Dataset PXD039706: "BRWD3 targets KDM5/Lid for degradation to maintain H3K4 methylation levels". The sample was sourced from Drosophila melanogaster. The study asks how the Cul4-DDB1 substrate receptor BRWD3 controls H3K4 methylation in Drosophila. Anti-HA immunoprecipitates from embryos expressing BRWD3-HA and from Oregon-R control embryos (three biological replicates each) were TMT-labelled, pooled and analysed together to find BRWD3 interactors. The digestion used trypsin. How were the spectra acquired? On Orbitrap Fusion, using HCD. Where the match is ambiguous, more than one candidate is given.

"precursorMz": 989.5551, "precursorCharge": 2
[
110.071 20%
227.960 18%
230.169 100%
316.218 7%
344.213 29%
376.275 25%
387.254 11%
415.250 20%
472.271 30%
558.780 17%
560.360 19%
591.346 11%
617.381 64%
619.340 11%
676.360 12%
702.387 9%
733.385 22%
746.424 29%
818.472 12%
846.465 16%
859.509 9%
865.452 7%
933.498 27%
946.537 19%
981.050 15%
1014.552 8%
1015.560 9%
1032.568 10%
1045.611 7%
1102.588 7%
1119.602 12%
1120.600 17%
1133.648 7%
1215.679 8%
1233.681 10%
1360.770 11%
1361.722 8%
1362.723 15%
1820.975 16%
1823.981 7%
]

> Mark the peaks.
[(376.275, "y1 +K(tmt)"), (560.360, "y3 +PS"), (617.381, "y4 +G"), (746.424, "y5 +E"), (859.509, "y6 +I"), (946.537, "y7 +S"), (1045.611, "y8 +V"), (344.213, "b1 +(tmt)-N"), (415.250, "b2 +A"), (472.271, "b3 +G"), (619.340, "b4 +F"), (676.360, "b5 +G"), (733.385, "b6 +G"), (846.465, "b7 +L"), (933.498, "b8 +S"), (1032.568, "b9 +V"), (1119.602, "b10 +S"), (1361.722, "b12 +IE"), (1014.552, "b9-H2O"), (316.218, "a1"), (387.254, "a2"), (591.346, "a4"), (818.472, "a7"), (230.169, "intact tag"), (1015.560, "b9-H2O isotope")]

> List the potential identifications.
{"(tmt)-NAGFGGLSVSIEGPSK(tmt)": "very high, 99%"}

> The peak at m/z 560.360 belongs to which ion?
m/z: 560.360 | Ion: y3 | Description: the last 3 residues (PSK), charge 1+

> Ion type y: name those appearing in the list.
y1, y3, y4, y5, y6, y7 and y8.